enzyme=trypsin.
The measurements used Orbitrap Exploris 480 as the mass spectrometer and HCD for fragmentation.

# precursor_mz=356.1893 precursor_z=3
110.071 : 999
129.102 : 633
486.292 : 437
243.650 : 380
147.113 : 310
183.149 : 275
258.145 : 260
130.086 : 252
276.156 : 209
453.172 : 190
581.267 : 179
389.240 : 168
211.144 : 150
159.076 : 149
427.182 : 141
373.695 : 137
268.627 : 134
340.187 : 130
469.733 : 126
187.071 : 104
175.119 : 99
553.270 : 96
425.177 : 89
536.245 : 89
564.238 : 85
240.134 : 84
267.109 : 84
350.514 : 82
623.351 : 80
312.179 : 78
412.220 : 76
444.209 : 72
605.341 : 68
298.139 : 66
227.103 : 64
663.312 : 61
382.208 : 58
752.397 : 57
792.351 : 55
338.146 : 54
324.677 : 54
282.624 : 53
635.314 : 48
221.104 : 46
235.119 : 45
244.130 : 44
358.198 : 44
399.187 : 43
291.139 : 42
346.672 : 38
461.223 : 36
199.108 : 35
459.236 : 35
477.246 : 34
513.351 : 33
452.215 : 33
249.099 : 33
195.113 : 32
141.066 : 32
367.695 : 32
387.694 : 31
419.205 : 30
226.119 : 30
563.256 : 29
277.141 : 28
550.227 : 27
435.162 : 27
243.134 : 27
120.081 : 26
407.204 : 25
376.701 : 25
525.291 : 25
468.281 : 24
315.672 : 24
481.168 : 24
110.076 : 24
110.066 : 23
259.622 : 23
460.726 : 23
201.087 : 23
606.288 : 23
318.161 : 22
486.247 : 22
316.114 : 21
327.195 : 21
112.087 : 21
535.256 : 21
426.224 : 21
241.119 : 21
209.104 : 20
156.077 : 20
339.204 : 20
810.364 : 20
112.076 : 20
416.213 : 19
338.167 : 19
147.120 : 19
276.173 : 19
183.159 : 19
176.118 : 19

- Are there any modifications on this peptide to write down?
  Nope.

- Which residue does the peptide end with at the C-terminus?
  The residue is lysine (K).

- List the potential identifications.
  KDAEHPIEK
Estimated probability: 99%

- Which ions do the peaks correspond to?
  110.071 = H immonium | 129.102 = y1-H2O | 130.086 = y1-NH3 | 147.113 = y1 | 159.076 = int. DA-CO | 183.149 = int. PI-CO | 187.071 = int. DA | 201.087 = int. AE | 211.144 = int. PI | 226.119 = b2-H2O | 227.103 = b2-NH3 | 235.119 = int. HP | 243.134 = int. IE | 243.650 = y4(2+) | 244.130 = b2 | 249.099 = int. EH-H2O | 258.145 = y2-H2O | 267.109 = int. EH | 276.156 = y2 | 282.624 = b5-NH3(2+) | 291.139 = b5(2+) | 298.139 = b3-NH3 | 312.179 = y5(2+) | 316.114 = int. DAE | 338.146 = int. AEH | 340.187 = int. PIE | 350.514 = parent-NH3(3+) | 367.695 = y6-H2O(2+) | 376.701 = y6(2+) | 387.694 = b7-NH3(2+) | 389.240 = y3 | 412.220 = y7(2+) | 416.213 = a4 | 427.182 = b4-NH3 | 444.209 = b4 | 452.215 = b8-NH3(2+) | 453.172 = int. DAEH | 460.726 = b8(2+) | 461.223 = y8-NH3(2+) | 468.281 = y4-H2O | 469.733 = y8(2+) | 477.246 = int. EHPI | 486.292 = y4 | 553.270 = a5 | 563.256 = b5-H2O | 564.238 = b5-NH3 | 581.267 = b5 | 605.341 = y5-H2O | 623.351 = y5 | 752.397 = y6

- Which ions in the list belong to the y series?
  y1, y2, y3, y4, y5, y6, y7 and y8.

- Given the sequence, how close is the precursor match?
  The theoretical value, m/z 356.1891, yields a relative error of +0.6 ppm.